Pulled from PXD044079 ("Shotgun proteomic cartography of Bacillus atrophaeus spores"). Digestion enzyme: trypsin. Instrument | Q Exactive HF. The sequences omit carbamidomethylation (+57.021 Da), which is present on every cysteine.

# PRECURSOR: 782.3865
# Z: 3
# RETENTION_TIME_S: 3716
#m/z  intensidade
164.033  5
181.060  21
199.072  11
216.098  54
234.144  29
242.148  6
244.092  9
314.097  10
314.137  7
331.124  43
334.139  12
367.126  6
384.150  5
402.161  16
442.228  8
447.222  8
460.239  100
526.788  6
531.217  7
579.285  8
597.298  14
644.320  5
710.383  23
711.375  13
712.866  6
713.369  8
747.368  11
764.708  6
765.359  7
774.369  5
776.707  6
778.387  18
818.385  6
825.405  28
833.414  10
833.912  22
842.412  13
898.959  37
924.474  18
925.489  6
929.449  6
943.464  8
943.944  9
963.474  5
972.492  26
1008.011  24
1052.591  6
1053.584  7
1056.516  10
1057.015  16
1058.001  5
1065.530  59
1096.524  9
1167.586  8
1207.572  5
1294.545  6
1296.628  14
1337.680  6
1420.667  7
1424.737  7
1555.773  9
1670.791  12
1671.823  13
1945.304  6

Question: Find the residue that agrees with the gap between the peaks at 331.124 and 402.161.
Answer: The match is alanine (A): gap 71.037, residue mass 71.037.

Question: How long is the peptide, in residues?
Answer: 20 residues long.

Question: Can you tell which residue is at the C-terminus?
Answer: Lysine, i.e. K.

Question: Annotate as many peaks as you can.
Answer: 234.144 y2 +SK; 460.239 y4 +PE; 597.298 y5 +H; 710.383 y6 +I; 825.405 y7 +D; 924.474 y8 +V; 526.788 y9^2+ +K; 1167.586 y10 +D; 1296.628 y11 +E; 1424.737 y12 +K; 712.866 y12^2+; 1555.773 y13 +M; 778.387 y13^2+; 842.412 y14^2+ +Q; 898.959 y15^2+ +L; 972.492 y16^2+ +F; 1008.011 y17^2+ +A; 1065.530 y18^2+ +D; 216.098 b2 +SQ; 331.124 b3 +D; 402.161 b4 +A; 818.385 b14^2+; 943.464 b16^2+ +IH; 1056.516 b18^2+ +PE; 442.228 y4-H2O; 579.285 y5-H2O; 833.414 y14-H2O^2+; 833.912 y14-NH3^2+; 963.474 y16-H2O^2+; 1057.015 y18-NH3^2+; 199.072 b2-NH3; 314.097 b3-NH3; 384.150 b4-H2O; 531.217 b5-H2O; 776.707 precursor-NH3^3+; 242.148 internal-LQ; 244.092 internal-QD; 334.139 internal-DAF; 447.222 internal-DAFL; 713.369 y12^2+ isotope

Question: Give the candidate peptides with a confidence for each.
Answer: SQDAFLQMKEDKVDIHPESK
P(correct): 99%

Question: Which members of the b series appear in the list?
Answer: b2, b3, b4, b14, b16 and b18.

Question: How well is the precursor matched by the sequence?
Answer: With a calculated m/z of 782.3862, the error comes to +0.3 ppm.